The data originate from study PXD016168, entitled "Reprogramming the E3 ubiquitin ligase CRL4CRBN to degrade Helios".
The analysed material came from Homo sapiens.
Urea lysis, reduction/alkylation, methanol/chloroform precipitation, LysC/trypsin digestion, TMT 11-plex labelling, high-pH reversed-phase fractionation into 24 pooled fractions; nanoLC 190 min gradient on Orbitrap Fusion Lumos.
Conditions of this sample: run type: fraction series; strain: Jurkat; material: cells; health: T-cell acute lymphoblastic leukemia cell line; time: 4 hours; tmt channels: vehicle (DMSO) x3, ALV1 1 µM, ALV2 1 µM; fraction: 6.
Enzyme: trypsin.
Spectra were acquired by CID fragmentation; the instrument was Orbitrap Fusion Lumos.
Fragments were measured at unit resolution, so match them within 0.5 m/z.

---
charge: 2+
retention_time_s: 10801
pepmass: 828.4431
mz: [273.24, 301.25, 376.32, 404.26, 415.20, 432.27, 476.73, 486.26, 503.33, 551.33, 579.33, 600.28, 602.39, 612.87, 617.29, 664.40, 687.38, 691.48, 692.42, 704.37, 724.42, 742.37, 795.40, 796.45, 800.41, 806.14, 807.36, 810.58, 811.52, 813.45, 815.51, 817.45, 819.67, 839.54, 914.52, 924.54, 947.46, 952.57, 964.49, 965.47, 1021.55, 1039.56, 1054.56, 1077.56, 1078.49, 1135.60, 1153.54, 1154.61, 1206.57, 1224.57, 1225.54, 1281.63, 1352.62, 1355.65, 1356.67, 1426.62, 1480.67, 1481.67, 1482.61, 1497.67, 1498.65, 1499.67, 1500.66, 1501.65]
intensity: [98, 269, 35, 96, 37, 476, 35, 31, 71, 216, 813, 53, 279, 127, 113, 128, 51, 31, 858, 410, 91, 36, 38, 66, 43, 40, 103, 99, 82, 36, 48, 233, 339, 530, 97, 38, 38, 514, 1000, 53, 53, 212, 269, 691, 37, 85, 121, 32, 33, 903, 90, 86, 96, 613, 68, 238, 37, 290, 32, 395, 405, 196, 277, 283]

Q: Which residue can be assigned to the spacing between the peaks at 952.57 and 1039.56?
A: Delta = 86.99; match: serine (S) (residue mass 87.03).

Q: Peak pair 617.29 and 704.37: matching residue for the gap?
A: The spacing of 87.08 matches serine (S), whose residue mass is 87.03.

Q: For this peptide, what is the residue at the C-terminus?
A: R, arginine.

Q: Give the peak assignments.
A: 273.24 -> a1, 301.25 -> b1, 404.26 -> a2, 432.27 -> y4 or b2, 486.26 -> y5-NH3, 503.33 -> y5, 551.33 -> a3, 579.33 -> b3, 600.28 -> y6-NH3, 612.87 -> y11 2+, 617.29 -> y6, 664.40 -> a4, 687.38 -> y7-NH3, 692.42 -> b4, 704.37 -> y7, 800.41 -> y8-NH3, 817.45 -> y8, 819.67 -> parent-H2O 2+, 839.54 -> b5, 924.54 -> a6, 947.46 -> y9-NH3, 952.57 -> b6, 964.49 -> y9, 965.47 -> y9 iso1, 1021.55 -> b7-H2O, 1039.56 -> b7, 1077.56 -> y10, 1078.49 -> y10 iso1, 1135.60 -> b8-H2O, 1153.54 -> b8, 1154.61 -> b8 iso1, 1224.57 -> y11, 1225.54 -> y11 iso1, 1281.63 -> b10, 1352.62 -> b11, 1355.65 -> y12, 1356.67 -> y12 iso1, 1481.67 -> b12, 1482.61 -> b12 iso1

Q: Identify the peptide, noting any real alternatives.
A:
  [+229.1629]-AMFIFLSNAGAER - 99%

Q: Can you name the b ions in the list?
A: b1, b3, b4, b5, b6, b7, b8, b10, b11 and b12.

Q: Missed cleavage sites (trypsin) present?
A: It has none.

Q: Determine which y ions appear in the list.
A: y5, y6, y7, y8, y9, y10, y11 and y12.